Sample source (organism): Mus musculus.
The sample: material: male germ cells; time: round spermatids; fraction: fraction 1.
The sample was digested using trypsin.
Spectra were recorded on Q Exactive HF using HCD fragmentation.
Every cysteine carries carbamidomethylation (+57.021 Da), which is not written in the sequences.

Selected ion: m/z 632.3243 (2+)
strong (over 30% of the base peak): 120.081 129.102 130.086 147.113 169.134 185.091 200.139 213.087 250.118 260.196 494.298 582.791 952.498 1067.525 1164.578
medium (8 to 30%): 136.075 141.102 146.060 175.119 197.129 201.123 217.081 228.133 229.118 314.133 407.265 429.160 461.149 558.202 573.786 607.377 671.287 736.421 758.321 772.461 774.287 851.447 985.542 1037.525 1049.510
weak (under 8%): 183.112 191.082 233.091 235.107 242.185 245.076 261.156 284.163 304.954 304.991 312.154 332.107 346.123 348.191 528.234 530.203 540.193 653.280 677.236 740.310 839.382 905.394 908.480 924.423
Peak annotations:
* 147.11 = y(1) +K
* 260.20 = y(2) +L
* 407.27 = y(3) +F
* 494.30 = y(4) +S
* 607.38 = y(5) +I
* 736.42 = y(6) +E
* 851.45 = y(7) +D
* 952.50 = y(8) +T
* 1067.53 = y(9) +D
* 1164.58 = y(10) +P
* 582.79 = y(10)++
* 197.13 = b(2) +VP
* 312.15 = b(3) +D
* 528.23 = b(5) +TD
* 129.10 = y(1)-H2O
* 130.09 = y(1)-NH3
* 242.19 = y(2)-H2O
* 1049.51 = y(9)-H2O
* 573.79 = y(10)-H2O++
* 839.38 = b(8)-H2O
* 169.13 = a(2)
* 284.16 = a(3)
* 183.11 = internal IS-H2O
* 185.09 = internal PD-CO
* 201.12 = internal IS
* 213.09 = internal PD
* 217.08 = internal DT
* 235.11 = internal SF
* 245.08 = internal DE
* 314.13 = internal PDT
* 332.11 = internal DTD
* 346.12 = internal TDE
* 348.19 = internal ISF
* 429.16 = internal PDTD
* 461.15 = internal DTDE
* 558.20 = internal PDTDE
* 671.29 = internal PDTDEI
* 120.08 = immonium F
Best match: VPDTDEISFLK
Estimated probability: 0.99
Elemental formula: C57H90N12O20; Error: -4.3 ppm; Intensity explained: 78%; Observed mass: 1262.634 Da; Residues whose order the peaks leave open: none